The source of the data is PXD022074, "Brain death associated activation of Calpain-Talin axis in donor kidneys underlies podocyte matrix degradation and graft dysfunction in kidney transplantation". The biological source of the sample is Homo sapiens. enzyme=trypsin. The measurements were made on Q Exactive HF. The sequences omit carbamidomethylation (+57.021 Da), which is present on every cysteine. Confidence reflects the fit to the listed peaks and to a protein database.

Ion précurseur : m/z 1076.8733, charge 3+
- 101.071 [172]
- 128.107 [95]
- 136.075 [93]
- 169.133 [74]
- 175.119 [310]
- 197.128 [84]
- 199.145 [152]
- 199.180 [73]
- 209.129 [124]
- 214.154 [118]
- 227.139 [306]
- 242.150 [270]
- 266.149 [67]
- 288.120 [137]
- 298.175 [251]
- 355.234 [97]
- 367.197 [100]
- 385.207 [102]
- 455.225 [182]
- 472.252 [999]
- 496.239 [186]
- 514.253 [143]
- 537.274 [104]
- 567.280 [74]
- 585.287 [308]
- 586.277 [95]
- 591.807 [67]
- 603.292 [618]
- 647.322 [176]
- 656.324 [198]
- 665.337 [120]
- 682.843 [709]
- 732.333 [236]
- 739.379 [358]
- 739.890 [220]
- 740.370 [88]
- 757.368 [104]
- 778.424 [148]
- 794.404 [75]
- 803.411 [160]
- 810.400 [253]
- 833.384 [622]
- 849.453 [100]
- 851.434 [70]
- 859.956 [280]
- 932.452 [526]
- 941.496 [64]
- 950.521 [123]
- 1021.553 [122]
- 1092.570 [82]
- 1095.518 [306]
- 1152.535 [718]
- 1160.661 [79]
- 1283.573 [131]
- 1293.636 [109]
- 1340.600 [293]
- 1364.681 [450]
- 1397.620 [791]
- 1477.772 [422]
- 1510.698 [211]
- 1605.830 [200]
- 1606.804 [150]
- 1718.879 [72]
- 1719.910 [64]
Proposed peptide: (+42.01)-LAASEAATAISHQAIQILGGMGYVTEMPAER (confidence 0.70)
Explained peaks: imm(Q) = 101.071, a1 = 128.107, imm(Y) = 136.075, y1 = 175.119, a2 = 199.145, b2-H2O = 209.129, internal-IQ-CO = 214.154, b2 = 227.139, internal-IQ = 242.150, internal-ASE = 288.120, b3 = 298.175, internal-IQI = 355.234, b4-H2O = 367.197, b4 = 385.207, y4-NH3 = 455.225, y4 = 472.252, b5-H2O = 496.239, b5 = 514.253, b6-H2O = 567.280, b6 = 585.287, y5 = 603.292, b13++ = 647.322, b7 = 656.324, b14++ = 682.843, y6 = 732.333, b15++ = 739.379, b8 = 757.368, b16-H2O++ = 794.404, b16++ = 803.411, b9-H2O = 810.400, y7 = 833.384, b17-NH3++ = 851.434, b17++ = 859.956, y8 = 932.452, b10 = 941.496, y9 = 1095.518, y10 = 1152.535, y11 = 1283.573, b13 = 1293.636, y12 = 1340.600, b14 = 1364.681, y13 = 1397.620, b15 = 1477.772, y14 = 1510.698, b16 = 1605.830